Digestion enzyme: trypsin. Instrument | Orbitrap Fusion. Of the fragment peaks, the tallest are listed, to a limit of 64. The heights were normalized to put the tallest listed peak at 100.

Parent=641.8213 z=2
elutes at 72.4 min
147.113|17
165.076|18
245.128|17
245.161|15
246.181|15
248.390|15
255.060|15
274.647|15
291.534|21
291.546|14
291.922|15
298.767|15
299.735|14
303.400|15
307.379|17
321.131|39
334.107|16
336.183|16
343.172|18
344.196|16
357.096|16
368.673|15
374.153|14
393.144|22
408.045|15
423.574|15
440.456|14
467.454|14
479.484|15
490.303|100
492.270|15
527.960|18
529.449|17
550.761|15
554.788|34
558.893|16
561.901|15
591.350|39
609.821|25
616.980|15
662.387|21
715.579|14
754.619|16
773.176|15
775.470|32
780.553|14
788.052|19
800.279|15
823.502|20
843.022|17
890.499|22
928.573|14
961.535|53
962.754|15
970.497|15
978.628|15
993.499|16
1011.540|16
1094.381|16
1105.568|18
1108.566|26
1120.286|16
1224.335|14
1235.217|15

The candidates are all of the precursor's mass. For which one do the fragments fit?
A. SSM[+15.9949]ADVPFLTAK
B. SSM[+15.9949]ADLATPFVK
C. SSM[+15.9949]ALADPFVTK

Answer: B

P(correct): 0.99
Fragment assignments: y1 147.113, y2 246.181, int. M[+15.9949]AD 334.107, int. PFV 344.196, b4 393.144, y4 490.303, y10++ 554.788, y5 591.350, precursor-CH4SO++ 609.821, y6 662.387, y7 775.470, y8 890.499, y9 961.535, y10 1108.566